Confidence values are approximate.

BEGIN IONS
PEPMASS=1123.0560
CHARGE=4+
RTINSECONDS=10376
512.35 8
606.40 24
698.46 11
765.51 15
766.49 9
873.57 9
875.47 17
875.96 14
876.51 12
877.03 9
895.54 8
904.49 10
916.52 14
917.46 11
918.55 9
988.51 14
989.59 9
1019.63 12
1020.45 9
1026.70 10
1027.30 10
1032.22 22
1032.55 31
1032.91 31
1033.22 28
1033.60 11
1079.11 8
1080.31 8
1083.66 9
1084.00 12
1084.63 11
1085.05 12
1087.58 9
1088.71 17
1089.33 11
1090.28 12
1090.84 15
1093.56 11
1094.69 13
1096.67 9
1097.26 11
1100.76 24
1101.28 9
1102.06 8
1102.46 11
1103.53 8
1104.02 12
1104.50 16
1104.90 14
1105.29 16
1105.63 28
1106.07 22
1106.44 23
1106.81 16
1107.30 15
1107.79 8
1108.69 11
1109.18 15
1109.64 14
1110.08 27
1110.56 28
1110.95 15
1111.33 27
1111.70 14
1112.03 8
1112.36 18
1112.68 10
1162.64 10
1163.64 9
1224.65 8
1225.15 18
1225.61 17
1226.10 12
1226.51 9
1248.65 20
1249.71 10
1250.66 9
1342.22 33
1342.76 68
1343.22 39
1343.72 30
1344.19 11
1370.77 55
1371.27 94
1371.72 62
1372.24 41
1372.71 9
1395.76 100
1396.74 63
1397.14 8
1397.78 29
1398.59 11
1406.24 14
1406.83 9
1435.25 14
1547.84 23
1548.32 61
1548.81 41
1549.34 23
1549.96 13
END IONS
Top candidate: [Acetyl]-MK[iTRAQ8plex]PAVDEMFPEGAGPYVDLDEAGGSTGLLMDLAANEK[iTRAQ8plex]
Assignment confidence: 90%
Modifications: acetylation on the N-terminus, an iTRAQ 8-plex tag on K2 and an iTRAQ 8-plex tag on K37
Precursor mass error: -1.1 ppm
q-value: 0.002
Protein: COP9 signalosome complex subunit 9 (Cops9, B5DFN0)
Taxon: Rattus norvegicus
Annotated peaks: b2 606.40, b9^2 698.46, y4 765.51, y4 M+1 766.49, b5 873.57, b13^2 875.47, b6 988.51, b6 M+1 989.59, b17^2 1083.66, y19^2 1105.29, y20^2 1162.64, b8 1248.65, b8 M+1 1249.71, y23^2 1342.22, y24^2 1370.77, b9 1395.76, b9 M+1 1396.74, y25^2 1406.24, y28^2 1547.84

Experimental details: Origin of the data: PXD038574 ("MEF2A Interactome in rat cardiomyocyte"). The sample analysed here came from Rattus norvegicus. The digesting enzyme was trypsin. Instrument used: Orbitrap Fusion. Fragmentation used: CID. The fragment scans are low resolution (about ±0.5 m/z).